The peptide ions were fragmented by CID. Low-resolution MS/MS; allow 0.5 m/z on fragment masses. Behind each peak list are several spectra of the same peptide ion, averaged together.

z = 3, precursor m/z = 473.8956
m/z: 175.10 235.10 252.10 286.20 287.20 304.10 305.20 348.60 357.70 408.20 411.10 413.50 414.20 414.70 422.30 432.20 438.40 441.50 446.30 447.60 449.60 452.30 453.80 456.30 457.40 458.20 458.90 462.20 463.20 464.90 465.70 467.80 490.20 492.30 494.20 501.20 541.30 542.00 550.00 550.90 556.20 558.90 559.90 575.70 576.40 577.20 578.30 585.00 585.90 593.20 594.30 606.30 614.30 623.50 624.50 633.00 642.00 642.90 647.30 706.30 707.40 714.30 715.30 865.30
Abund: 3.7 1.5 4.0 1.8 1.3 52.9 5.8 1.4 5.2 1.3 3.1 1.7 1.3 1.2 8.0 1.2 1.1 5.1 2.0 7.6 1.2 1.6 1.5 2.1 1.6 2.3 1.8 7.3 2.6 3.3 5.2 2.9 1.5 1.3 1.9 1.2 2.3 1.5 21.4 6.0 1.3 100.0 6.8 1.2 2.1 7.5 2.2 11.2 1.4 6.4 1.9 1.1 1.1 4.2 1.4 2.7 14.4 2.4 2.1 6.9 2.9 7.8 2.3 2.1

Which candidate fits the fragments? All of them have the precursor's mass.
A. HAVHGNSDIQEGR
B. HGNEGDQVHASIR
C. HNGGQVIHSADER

It's C: HNGGQVIHSADER.

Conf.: 99%
Matched peaks:
- b11^2, 558.90
- y2, 304.10
- b11-H2O^2, 550.00
- y12^2, 642.00
- y11^2, 585.00
- b8^2, 422.30
- y6, 714.30
- y5, 577.20
- b7, 706.30
- b6, 593.20
- b9^2, 465.70
- y6^2, 357.70
- b2, 252.10
- y1, 175.10
- b7 13C, 707.40
- y6 13C, 715.30
- y5 13C, 578.30
- b6 13C, 594.30